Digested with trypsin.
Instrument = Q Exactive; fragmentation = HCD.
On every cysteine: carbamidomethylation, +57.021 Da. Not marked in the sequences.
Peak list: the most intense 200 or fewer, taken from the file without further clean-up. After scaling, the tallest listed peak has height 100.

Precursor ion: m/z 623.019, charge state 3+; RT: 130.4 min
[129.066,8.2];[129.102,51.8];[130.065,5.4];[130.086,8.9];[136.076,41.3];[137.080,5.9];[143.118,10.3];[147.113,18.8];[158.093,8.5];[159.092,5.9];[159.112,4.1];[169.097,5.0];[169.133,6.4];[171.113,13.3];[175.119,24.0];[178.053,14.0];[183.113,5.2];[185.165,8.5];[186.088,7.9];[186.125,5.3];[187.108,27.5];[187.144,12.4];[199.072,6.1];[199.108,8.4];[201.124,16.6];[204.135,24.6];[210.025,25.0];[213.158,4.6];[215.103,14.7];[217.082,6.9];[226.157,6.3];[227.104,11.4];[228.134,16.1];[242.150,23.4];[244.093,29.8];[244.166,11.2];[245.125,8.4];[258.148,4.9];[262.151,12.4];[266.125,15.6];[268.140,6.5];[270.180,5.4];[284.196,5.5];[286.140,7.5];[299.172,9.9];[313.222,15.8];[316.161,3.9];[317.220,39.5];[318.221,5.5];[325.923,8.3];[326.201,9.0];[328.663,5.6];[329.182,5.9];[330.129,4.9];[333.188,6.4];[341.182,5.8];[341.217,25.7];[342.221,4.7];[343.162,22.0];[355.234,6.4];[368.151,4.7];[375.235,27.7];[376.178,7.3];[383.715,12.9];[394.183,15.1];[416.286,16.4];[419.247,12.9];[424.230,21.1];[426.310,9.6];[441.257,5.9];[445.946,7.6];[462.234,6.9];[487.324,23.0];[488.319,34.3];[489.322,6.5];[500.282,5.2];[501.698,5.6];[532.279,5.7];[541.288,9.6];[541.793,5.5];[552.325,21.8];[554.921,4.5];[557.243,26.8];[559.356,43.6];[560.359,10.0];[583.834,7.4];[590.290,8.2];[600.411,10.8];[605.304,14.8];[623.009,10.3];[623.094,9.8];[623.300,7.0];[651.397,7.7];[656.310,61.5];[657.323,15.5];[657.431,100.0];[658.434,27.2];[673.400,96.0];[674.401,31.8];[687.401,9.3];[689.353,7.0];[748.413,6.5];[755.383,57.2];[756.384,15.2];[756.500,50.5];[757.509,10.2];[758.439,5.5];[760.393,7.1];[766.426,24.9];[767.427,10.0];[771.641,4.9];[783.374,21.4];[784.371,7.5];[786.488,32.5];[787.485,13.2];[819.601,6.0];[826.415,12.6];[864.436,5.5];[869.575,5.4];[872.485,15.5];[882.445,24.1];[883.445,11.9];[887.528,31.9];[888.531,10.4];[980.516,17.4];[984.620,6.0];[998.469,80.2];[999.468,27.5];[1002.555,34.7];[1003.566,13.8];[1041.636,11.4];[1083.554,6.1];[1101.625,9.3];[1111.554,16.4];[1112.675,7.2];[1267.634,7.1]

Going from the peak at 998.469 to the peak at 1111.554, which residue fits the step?
With a residue mass of 113.084, leucine or isoleucine (L/I) matches the gap of 113.085.

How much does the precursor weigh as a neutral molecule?
Taking the proton mass 1.00728 off the m/z and then multiplying by 3 gives 1866.035 Da.

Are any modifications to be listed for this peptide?
No reportable modification.

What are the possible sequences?
HQQYVVAGDLVGLAVLGK
Match confidence: very strong

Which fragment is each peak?
129.102 is y1-H2O, 130.086 is y1-NH3, 136.076 is immonium Y, 137.080 is immonium Y 13C, 147.113 is y1, 159.112 is y3 2+, 186.125 is y2-H2O, 187.108 is y2-NH3, 204.135 is y2, 228.134 is internal VAG, 242.150 is internal GLA, 244.093 is internal AGD, 244.166 is y5 2+, 266.125 is b2, 270.180 is internal VVA, 284.196 is internal LAV, 286.140 is internal GDL, 317.220 is y3, 318.221 is y3 13C, 328.663 is b5 2+, 341.217 is internal VGLA, 342.221 is internal VGLA 13C, 343.162 is internal VAGD, 376.178 is b3-H2O, 394.183 is b3, 416.286 is y4, 487.324 is y5, 557.243 is b4, 600.411 is y6, 656.310 is b5, 657.431 is y7, 658.434 is y7 13C, 755.383 is b6, 756.384 is b6 13C, 756.500 is y8, 757.509 is y8 13C, 826.415 is b7, 869.575 is y9, 984.620 is y10, 998.469 is b9, 999.468 is b9 13C, 1041.636 is y11, 1083.554 is a10, 1111.554 is b10, 1112.675 is y12, 1267.634 is b12
Likely interfering peptide: EVRWPDVINAAVQIEK (3+, m/z 623.01): 687.401 is y6, 758.439 is y7, 783.374 is b6, 872.485 is y8, 882.445 is b7